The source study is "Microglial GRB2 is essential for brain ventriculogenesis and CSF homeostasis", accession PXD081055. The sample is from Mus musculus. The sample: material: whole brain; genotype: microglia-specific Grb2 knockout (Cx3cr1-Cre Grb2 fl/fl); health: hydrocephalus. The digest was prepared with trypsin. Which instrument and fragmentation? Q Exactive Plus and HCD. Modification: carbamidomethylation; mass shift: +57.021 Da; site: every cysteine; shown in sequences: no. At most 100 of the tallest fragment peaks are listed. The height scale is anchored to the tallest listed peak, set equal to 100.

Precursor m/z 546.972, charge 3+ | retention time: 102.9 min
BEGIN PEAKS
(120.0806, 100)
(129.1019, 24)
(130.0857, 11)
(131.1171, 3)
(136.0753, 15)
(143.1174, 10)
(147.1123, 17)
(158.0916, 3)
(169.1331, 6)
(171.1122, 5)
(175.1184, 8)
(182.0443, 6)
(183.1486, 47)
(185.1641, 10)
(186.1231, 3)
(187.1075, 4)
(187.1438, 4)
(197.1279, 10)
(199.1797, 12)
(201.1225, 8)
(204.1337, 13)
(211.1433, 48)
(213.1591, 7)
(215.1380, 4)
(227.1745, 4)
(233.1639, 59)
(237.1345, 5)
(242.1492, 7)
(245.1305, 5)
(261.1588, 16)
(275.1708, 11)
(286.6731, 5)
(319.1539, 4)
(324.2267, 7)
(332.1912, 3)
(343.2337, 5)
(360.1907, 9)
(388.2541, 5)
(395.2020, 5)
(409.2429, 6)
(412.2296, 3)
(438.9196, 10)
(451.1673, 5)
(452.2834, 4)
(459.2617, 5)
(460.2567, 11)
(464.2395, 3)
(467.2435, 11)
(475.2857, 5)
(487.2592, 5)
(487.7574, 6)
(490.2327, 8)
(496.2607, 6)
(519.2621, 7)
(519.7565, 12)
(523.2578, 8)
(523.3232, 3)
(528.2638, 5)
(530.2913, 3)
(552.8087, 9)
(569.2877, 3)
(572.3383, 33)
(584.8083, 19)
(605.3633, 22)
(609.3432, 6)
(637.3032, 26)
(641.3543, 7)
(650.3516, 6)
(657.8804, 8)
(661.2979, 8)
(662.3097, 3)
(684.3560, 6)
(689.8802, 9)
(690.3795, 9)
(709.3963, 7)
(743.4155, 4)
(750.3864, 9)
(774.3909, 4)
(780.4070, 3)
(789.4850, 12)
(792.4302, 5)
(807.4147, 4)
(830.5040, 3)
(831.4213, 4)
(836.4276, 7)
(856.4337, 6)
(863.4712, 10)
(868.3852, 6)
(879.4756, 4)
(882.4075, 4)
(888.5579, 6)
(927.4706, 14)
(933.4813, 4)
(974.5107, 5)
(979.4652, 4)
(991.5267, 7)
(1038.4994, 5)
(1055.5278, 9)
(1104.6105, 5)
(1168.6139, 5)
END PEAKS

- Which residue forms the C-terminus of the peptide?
  Lysine, i.e. K.

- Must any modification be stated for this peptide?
  Reportable modification: yes; oxidation on M8.

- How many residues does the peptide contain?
  Length: 15 residues.

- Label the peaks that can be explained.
  147.1123 -> y1 +K, 204.1337 -> y2 +G, 275.1708 -> y3 +A, 388.2541 -> y4 +L, 475.2857 -> y5 +S, 572.3383 -> y6 +P, 286.6731 -> y6++, 709.3963 -> y7 +H, 856.4337 -> y8 +M[+15.9949], 927.4706 -> y9 +A, 464.2395 -> y9++, 1055.5278 -> y10 +Q, 528.2638 -> y10++, 1168.6139 -> y11 +I, 584.8083 -> y11++, 641.3543 -> y12++ +L, 689.8802 -> y13++ +P, 460.2567 -> y13+++, 261.1588 -> b2 +LF, 129.1019 -> y1-H2O, 130.0857 -> y1-NH3, 186.1231 -> y2-H2O, 187.1075 -> y2-NH3, 792.4302 -> y8-CH4SO, 863.4712 -> y9-CH4SO, 991.5267 -> y10-CH4SO, 1038.4994 -> y10-NH3, 519.2621 -> y10-H2O++, 519.7565 -> y10-NH3++, 1104.6105 -> y11-CH4SO, 552.8087 -> y11-CH4SO++, 657.8804 -> y13-CH4SO++, 233.1639 -> a2, 242.1492 -> int LAG, 324.2267 -> int PLI, 452.2834 -> int PLIQ, 523.3232 -> int PLIQA, 120.0806 -> F immonium, 690.3795 -> y13++ iso1

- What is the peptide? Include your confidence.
  LFPLIQAM[+15.9949]HPSLAGK
Conf.: 0.99